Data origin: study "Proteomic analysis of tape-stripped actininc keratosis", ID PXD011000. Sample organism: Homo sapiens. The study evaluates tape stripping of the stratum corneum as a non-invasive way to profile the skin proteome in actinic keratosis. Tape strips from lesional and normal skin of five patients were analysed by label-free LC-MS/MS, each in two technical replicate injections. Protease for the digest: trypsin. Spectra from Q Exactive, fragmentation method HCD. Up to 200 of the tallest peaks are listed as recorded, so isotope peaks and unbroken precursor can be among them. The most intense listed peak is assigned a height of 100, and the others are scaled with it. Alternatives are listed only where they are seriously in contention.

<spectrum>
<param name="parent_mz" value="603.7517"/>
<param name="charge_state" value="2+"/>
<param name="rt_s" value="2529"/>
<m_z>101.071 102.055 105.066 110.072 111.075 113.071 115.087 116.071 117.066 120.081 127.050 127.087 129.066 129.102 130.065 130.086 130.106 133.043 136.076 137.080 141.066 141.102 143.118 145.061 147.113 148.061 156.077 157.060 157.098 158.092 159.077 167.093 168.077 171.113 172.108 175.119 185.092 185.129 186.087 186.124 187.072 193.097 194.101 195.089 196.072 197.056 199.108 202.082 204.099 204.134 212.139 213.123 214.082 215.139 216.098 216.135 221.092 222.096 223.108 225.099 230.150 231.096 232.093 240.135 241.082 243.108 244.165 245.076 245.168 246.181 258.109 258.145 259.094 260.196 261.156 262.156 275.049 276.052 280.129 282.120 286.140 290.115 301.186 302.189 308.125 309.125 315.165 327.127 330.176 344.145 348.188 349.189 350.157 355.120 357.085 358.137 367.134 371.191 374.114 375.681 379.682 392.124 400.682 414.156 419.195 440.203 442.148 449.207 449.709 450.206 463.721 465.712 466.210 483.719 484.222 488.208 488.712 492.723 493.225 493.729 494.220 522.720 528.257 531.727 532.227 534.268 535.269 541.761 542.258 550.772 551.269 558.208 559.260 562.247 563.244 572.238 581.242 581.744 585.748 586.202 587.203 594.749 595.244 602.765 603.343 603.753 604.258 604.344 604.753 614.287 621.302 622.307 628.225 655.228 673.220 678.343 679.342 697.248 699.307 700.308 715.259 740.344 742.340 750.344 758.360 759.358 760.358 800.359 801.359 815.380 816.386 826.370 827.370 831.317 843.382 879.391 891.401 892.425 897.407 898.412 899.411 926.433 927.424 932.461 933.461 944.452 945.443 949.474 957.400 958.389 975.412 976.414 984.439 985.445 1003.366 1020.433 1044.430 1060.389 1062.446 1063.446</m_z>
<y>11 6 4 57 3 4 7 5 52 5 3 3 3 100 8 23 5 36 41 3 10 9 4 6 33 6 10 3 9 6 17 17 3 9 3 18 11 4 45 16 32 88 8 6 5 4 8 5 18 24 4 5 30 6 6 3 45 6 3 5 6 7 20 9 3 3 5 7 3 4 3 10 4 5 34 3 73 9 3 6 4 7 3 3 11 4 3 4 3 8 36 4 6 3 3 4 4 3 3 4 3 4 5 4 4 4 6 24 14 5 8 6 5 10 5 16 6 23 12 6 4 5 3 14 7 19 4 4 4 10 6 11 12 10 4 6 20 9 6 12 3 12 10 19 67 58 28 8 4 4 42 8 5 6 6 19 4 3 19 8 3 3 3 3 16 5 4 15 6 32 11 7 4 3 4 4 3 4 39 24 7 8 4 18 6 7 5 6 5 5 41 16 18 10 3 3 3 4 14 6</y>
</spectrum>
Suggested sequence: (cam)-SSC(cam)GHSWSGGK
Confidence: strong, 85%
Next best: none of these [very weak, 15%]
Mods: carbamidomethylation on the N-terminus and carbamidomethylation on C3 | Formula: C48H71N17O18S | Share of listed intensity explained: 41% | Cleavages seen: 10 of 10 | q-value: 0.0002 | From protein: Filaggrin-2 (FLG2, Q5D862) | Position in protein: 184-194 | Species: Homo sapiens
Identified fragments: 110.072 (imm(H)), 111.075 (imm(H) 13C), 117.066 (a1+), 129.102 (y1-H2O+), 130.086 (y1-NH3+), 130.106 (y1-H2O+ 13C), 133.043 (imm(C(cam))), 145.061 (b1+), 147.113 (y1+), 186.124 (y2-H2O+), 202.082 (internal SGG), 204.099 (a2+), 204.134 (y2+), 214.082 (b2-H2O+), 232.093 (b2+), 261.156 (y3+), 282.120 (internal GHS), 330.176 (y4-H2O+), 348.188 (y4+), 349.189 (y4+ 13C), 355.120 (internal C(cam)GH), 374.114 (b3-H2O+), 379.682 (y7++), 392.124 (b3+), 442.148 (internal SC(cam)GH), 488.208 (y9++), 488.712 (y9++ 13C), 522.720 (y10-H2O++), 531.727 (y10++), 532.227 (y10++ 13C), 534.268 (y5+), 535.269 (y5+ 13C), 558.208 (a5+), 586.202 (b5+), 587.203 (b5+ 13C), 594.749 (prec-H2O++), 603.753 (prec++), 604.258 (prec++ 13C), 621.302 (y6+), 622.307 (y6+ 13C), 655.228 (b6-H2O+), 740.344 (y7-H2O+), 758.360 (y7+), 759.358 (y7+ 13C), 760.358 (y7+ 13C2), 815.380 (y8+), 816.386 (y8+ 13C), 957.400 (y9-H2O+), 958.389 (y9-NH3+), 975.412 (y9+), 976.414 (y9+ 13C), 1003.366 (b9+), 1044.430 (y10-H2O+), 1060.389 (b10+), 1062.446 (y10+), 1063.446 (y10+ 13C)